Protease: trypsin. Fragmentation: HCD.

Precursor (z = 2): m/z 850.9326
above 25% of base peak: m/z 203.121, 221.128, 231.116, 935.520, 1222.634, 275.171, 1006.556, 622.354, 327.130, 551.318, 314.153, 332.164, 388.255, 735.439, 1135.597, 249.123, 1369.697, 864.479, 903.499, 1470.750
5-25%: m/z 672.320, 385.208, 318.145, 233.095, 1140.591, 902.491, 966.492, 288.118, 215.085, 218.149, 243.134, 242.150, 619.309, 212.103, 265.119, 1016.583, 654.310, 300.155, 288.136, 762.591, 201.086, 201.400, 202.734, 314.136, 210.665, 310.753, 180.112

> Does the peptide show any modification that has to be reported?
Modifications to report: none.

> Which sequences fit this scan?
VMTFSEAAELAYLGAK
Chance of being right: 0.99

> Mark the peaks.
{"201.086": "internal-EA", "203.121": "a2", "215.085": "internal-MT-H2O", "218.149": "y2", "221.128": "internal-TF-CO", "231.116": "b2", "233.095": "internal-MT", "242.150": "internal-LGA", "243.134": "internal-EL", "249.123": "internal-TF", "275.171": "y3", "288.118": "internal-SEA", "314.153": "b3-H2O", "332.164": "b3", "385.208": "internal-AAEL", "388.255": "y4", "551.318": "y5", "622.354": "y6", "735.439": "y7", "864.479": "y8", "935.520": "y9", "1006.556": "y10", "1135.597": "y11", "1222.634": "y12", "1369.697": "y13", "1470.750": "y14"}

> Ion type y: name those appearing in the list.
y2, y3, y4, y5, y6, y7, y8, y9, y10, y11, y12, y13 and y14.

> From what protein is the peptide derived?
Aspartokinase (lysC, Q8KG73), residues 251 to 266.

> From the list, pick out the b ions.
b2 and b3.